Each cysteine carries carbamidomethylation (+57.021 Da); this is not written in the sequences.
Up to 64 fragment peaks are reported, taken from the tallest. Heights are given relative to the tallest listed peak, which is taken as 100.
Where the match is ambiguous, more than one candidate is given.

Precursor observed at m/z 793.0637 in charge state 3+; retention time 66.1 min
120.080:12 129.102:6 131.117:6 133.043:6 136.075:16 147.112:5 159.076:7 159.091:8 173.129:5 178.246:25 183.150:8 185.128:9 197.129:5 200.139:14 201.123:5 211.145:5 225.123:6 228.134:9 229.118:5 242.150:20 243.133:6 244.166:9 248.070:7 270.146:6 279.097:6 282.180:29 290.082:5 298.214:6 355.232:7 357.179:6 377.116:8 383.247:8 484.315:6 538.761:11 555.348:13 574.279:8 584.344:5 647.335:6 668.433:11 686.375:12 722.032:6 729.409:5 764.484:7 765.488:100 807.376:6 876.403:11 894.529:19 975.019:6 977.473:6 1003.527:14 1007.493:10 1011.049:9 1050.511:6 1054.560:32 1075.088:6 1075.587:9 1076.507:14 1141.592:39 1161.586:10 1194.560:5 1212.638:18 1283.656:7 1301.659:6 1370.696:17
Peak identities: y1 at 185.128 | y2 at 298.214 | y4 at 484.315 | y5 at 555.348 | y6 at 668.433 | y7 at 765.488 | y7 2+ at 383.247 | y8 at 894.529 | y9 at 1054.560 | y10 at 1141.592 | y11 at 1212.638 | y12 at 1283.656 | y13 at 1370.696 | b2 at 242.150 | b3 at 355.232 | b5 at 647.335 | b6 at 807.376 | b8 at 1007.493 | b2-NH3 at 225.123 | b7-H2O at 876.403 | b9-H2O at 1076.507 | int SA at 159.076 | int SL-CO at 173.129 | int PL-CO at 183.150 | int SL at 201.123 | int PL at 211.145 | int LE at 243.133 | int CS at 248.070 | int PLA at 282.180 | int CE at 290.082 | int SCE at 377.116 | C(cam) immonium at 133.043 | Y immonium at 136.075
Suggested sequence: LQLEYCSLSAASCEPLASVLR[Label:13C(6)15N(4)]
Confidence: high, 99%
Formula: C95[13C]6H167N23[15N]4O34S2; Theoretical neutral mass: 2376.1693 Da; Bond coverage: 16 of 20; From protein: Ribonuclease inhibitor (RNH1, P13489); Protein positions: 147-167; Protein's organism: Homo sapiens; Precursor neutral mass: 2376.169 Da; Stretches of unproven order: L1-Q2, E4-Y5, S7-L8, S18-V19

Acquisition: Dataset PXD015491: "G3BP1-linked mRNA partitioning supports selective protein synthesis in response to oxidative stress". The biological source of the sample is Homo sapiens. Recorded for this sample: strain: PC-3; material: cells; extract: streptavidin pull-down of APEX-biotinylated proteins; silac mix: light empty-vector APEX control and heavy APEX-G3BP1. Proteins were digested with trypsin. MS2 spectra: HCD, acquired on Orbitrap Fusion Lumos.